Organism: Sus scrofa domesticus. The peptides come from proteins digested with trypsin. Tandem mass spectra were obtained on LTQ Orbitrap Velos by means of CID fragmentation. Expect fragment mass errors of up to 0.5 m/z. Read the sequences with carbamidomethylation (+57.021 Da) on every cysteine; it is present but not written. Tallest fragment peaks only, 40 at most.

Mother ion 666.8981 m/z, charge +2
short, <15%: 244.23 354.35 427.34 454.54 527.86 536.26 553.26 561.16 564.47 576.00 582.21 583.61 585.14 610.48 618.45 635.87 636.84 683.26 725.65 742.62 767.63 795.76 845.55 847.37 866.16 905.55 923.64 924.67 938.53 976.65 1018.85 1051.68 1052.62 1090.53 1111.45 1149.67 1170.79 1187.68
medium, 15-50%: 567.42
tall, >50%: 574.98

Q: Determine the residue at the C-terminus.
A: It is lysine (K).

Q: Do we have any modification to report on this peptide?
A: None to report.

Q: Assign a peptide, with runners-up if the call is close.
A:
1) LAPQQLDIPIPK (confidence 99%)

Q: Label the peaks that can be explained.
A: 244.23: y2 | 567.42: y5 | 574.98: y10^2+ | 610.48: y11^2+ | 905.55: y8-18 | 923.64: y8 | 924.67: y8 isotope | 976.65: b9 | 1051.68: y9 | 1052.62: y9 isotope